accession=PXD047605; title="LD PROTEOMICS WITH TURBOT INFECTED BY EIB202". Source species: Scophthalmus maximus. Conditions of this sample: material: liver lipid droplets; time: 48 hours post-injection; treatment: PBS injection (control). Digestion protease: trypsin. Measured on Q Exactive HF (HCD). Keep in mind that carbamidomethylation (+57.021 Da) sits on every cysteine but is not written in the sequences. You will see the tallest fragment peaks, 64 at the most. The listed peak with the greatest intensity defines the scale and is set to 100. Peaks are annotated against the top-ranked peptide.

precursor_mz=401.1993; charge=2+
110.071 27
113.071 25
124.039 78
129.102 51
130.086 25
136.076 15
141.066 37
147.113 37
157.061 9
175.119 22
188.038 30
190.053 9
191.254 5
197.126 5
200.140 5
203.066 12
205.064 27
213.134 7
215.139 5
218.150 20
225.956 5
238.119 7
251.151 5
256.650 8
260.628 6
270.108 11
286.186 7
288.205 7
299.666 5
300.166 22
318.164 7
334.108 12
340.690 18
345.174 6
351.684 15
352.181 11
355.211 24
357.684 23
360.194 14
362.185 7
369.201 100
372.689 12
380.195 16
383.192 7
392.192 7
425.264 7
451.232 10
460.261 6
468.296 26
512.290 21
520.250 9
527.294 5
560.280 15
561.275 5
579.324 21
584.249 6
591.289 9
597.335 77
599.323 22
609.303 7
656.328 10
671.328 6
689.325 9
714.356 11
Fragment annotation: {"y1 +K": 147.11, "y2 +A": 218.15, "y3 +H": 355.21, "y4 +L": 468.30, "y5 +E": 597.34, "y6++ +M[Oxidation]": 372.69, "b2 +GM[Oxidation]": 205.06, "b3 +E": 334.11, "b5 +LH": 584.25, "y1-H2O": 129.10, "y1-NH3": 130.09, "y2-H2O": 200.14, "y5-H2O": 579.32, "y6-CH4SO++": 340.69, "b2-CH4SO": 141.07, "b3-CH4SO": 270.11, "b4-CH4SO": 383.19, "b5-CH4SO": 520.25, "b6-CH4SO": 591.29, "p-CH4SO++": 369.20, "p-H2O++": 392.19, "int(ELH-H2O)": 362.19, "int(ELH)": 380.20, "int(ELHA)": 451.23, "imm. H": 110.07}
Candidate sequences:
  GM[Oxidation]ELHAK (confidence 0.99)
Modified residues: oxidation on M2
Chemical formula: C33H56N10O11S
Calculated mass: 800.3851 Da
Matched intensity: 55%
Bonds covered: 6 of 6
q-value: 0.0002